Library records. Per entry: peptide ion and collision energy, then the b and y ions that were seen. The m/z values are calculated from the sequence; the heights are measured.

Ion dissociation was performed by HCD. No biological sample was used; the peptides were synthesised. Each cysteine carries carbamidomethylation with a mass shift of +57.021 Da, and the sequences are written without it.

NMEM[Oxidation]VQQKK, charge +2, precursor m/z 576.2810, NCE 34
[906.471,1000] y7, [147.113,643] y1, [519.260,595] y8++, [777.429,571] y6, [246.091,500] b2
[630.393,476] y5, [531.325,381] y4, [375.133,357] b3, [275.208,333] y2, [453.739,310] y7++
[403.266,262] y3, [522.169,95] b4

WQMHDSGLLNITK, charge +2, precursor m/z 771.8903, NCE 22
[315.145,1000] b2, [614.821,932] y11++, [1228.635,729] y11, [1097.595,644] y10, [248.160,407] y2
[960.536,407] y9, [1295.620,356] b11, [583.245,322] b4, [845.509,305] y8, [446.186,254] b3
[698.838,136] b12++, [147.113,119] y1, [475.287,119] y4, [678.851,119] y12++, [698.271,119] b5
[1068.493,119] b9, [1182.536,119] b10, [361.245,102] y3, [588.372,102] y5, [648.314,85] b11++

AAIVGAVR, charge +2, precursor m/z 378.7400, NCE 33
[501.314,1000] y5, [402.246,900] y4, [614.398,270] y6, [175.119,250] y1, [143.081,130] b2
[256.166,130] b3, [685.436,50] y7, [345.224,40] y3, [274.187,20] y2, [251.161,10] y5++

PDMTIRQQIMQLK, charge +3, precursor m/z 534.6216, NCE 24
[752.902,1000] y12++, [695.389,842] y11++, [629.869,342] y10++, [213.087,290] b2, [579.345,132] y9++
[147.113,79] y1, [522.803,79] y8++, [542.284,79] b9++, [671.834,79] b11++, [260.197,53] y2
[344.127,53] b3, [485.742,53] b8++, [519.296,53] y4, [357.684,26] b6++

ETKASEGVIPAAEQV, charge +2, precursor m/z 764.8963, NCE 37
[614.314,1000] y6, [246.145,586] y2, [915.478,514] b9, [802.394,414] b8, [430.230,314] b4
[118.086,171] y1, [517.262,171] y5, [703.326,129] b7, [727.398,129] y7, [375.187,114] y3
[646.304,114] b6, [359.193,100] b3, [446.225,86] y4, [1083.568,57] b11, [1154.605,57] b12
[506.769,43] b10++, [231.098,29] b2, [1283.648,29] b13

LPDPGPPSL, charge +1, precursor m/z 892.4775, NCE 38
[413.239,1000] y4, [567.314,280] y6, [316.187,270] y3, [470.261,100] y5, [326.171,90] b3
[480.245,50] b5, [219.134,40] y2, [779.393,40] y8, [211.144,30] b2, [577.298,20] b6
[682.341,20] y7, [423.224,10] b4

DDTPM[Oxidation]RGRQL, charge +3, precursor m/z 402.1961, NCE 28
[437.240,1000] y7++, [487.764,620] y8++, [231.061,240] b2, [545.277,140] y9++, [388.713,70] y6++
[315.196,60] y5++, [332.109,30] b3, [473.283,20] y4

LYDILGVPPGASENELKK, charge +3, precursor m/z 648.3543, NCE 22
[585.312,1000] y11++, [663.357,760] y13++, [719.899,540] y14++, [833.954,350] y16++, [392.182,320] b3
[505.266,210] b4, [277.155,160] b2, [618.350,140] b5, [776.441,110] y15++, [634.846,100] y12++
[1169.616,80] y11, [915.486,40] y17++, [774.440,30] b7, [675.371,20] b6, [1072.563,20] y10
[536.785,10] y10++

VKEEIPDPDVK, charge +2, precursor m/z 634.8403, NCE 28
[458.261,1000] y4, [670.341,796] y6, [1041.510,663] y9, [246.181,439] y2, [599.340,428] b5
[811.420,388] b7, [228.171,326] b2, [585.306,286] y10++, [1023.499,275] b9, [912.467,184] y8
[783.425,173] y7, [357.213,143] b3, [147.113,92] y1, [486.256,92] b4, [1122.568,51] b10
[573.288,31] y5, [696.393,20] b6, [361.208,10] y3, [512.253,10] b9++, [1169.605,10] y10